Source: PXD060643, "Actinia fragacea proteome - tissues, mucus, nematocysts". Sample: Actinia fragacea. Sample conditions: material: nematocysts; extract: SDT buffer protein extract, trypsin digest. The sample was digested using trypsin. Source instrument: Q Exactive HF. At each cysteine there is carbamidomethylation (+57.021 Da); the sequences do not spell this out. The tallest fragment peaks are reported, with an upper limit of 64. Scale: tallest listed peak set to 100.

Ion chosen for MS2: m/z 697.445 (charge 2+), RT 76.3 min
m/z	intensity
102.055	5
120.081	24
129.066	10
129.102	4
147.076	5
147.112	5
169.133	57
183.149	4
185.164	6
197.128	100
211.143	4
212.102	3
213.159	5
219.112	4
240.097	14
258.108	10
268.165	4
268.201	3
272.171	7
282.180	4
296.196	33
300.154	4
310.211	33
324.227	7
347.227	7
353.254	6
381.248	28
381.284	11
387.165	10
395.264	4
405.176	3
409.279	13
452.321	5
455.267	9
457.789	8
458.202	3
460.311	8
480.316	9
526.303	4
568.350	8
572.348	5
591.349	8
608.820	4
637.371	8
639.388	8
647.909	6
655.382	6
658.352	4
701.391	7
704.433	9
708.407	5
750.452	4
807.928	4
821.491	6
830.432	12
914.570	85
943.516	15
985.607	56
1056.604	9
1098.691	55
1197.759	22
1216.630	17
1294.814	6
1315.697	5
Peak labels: 147.112 y1; 347.227 y3; 460.311 y4; 591.349 y5; 704.433 y6; 914.570 y8; 457.789 y8^2; 985.607 y9; 1098.691 y10; 1197.759 y11; 1294.814 y12; 647.909 y12^2; 197.128 b2; 296.196 b3; 409.279 b4; 480.316 b5; 129.102 y1-H2O; 169.133 a2; 268.201 a3; 381.284 a4; 452.321 a5; 183.149 internal PI-CO; 185.164 internal VI-CO; 211.143 internal PI; 213.159 internal VI; 282.180 internal IAP; 310.211 internal PVI; 324.227 internal PIL; 381.248 internal PVIA; 395.264 internal IAPI; 455.267 internal PILM; 568.350 internal PILML; 655.382 internal PILMLS
Call: VPVIAPILMLSIK
Est. probability: 99%
Mods: none
Calculated mass: 1392.8778 Da
Protein: AP-3 complex subunit beta (LOC116301072, A0A6P8IGS1)
Location: 130-142
Order not shown by the fragments: P6-I7, S11-I12
Further peaks fit a co-eluting peptide: EQFAADLVCLLEEATKPR, 3+, precursor 697.36. Ions: 258.108 b2; 272.171 y2; 405.176 b3; 572.348 y5; 701.391 y6; 830.432 y7; 943.516 y8; 1056.604 y9; 1216.630 y10; 1315.697 y11